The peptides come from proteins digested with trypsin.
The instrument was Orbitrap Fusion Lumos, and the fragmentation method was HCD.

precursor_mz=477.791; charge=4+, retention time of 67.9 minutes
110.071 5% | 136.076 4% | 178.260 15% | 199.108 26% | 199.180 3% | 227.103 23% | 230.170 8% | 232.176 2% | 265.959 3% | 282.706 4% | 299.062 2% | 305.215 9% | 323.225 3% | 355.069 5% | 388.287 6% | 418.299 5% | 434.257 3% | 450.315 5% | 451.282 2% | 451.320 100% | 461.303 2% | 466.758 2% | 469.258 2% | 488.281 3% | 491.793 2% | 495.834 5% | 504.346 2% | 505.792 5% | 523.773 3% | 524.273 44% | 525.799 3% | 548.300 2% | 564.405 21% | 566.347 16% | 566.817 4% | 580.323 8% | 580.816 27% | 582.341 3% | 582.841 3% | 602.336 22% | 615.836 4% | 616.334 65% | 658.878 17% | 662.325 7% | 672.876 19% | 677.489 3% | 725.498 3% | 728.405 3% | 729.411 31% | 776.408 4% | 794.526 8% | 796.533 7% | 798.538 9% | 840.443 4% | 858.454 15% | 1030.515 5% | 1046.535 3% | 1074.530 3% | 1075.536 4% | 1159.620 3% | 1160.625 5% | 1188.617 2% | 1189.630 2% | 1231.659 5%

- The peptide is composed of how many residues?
  A total of 11 residues.

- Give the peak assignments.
  y1 451.320; y2 564.405; y2²⁺ 282.706; y3 677.489; b1 434.257; b2 548.300; b4 776.408; b5²⁺ 466.758; b6²⁺ 524.273; b7 1160.625; b7²⁺ 580.816; b8 1231.659; b8²⁺ 616.334; b9²⁺ 672.876; b10²⁺ 729.411; b6-NH3 1030.515; whole tag 305.215

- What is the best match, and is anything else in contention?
  [TMTpro]-ENLDRDIALLK[TMTpro]
Confidence in the match: 99%

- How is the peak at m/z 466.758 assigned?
  The peak at m/z 466.758 is b5²⁺: the first 5 residues (ENLDR), charge 2+.

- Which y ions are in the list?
  y1, y2 and y3.

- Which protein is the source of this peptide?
  Prothrombin (F2, P19221), residues 454 to 464 (not unique: other genes encoding it, 1).